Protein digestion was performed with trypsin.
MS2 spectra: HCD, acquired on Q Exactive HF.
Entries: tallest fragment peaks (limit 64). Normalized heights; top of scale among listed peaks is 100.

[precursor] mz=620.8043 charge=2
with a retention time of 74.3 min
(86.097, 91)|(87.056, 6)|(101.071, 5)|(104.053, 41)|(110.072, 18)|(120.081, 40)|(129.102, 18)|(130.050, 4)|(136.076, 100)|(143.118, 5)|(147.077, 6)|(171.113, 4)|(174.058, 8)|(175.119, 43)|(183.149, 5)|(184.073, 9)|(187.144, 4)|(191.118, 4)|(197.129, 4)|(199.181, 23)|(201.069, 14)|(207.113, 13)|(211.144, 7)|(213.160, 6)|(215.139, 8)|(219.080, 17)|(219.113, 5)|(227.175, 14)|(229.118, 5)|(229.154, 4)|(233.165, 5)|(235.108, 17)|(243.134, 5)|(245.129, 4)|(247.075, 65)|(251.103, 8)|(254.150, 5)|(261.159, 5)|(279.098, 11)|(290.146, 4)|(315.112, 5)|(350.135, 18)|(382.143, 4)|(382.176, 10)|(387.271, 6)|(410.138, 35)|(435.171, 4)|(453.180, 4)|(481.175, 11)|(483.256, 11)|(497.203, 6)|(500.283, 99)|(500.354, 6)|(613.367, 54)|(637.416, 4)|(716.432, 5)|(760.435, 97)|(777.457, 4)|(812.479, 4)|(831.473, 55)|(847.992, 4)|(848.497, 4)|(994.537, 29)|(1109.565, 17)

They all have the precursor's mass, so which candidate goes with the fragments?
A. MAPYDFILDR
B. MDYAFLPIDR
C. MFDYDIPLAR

Option B.

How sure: 99%
Peak annotations:
mz,ion
136.076,imm. Y
500.283,y4
760.435,y6
86.097,imm. L/I
247.075,b2
831.473,y7
613.367,y5
175.119,y1
104.053,imm. M
120.081,imm. F
410.138,b3
994.537,y8
350.135,DYA internal
1109.565,y9
219.080,a2
235.108,YA internal
207.113,YA-28 internal
279.098,DY internal
483.256,y4-17
481.175,b4
382.176,YAF internal
251.103,DY-28 internal
211.144,LP internal
497.203,DYAF internal
219.113,AF internal
183.149,LP-28 internal
261.159,FL internal
229.118,ID internal
233.165,FL-28 internal
191.118,AF-28 internal
382.143,a3
453.180,a4
290.146,y2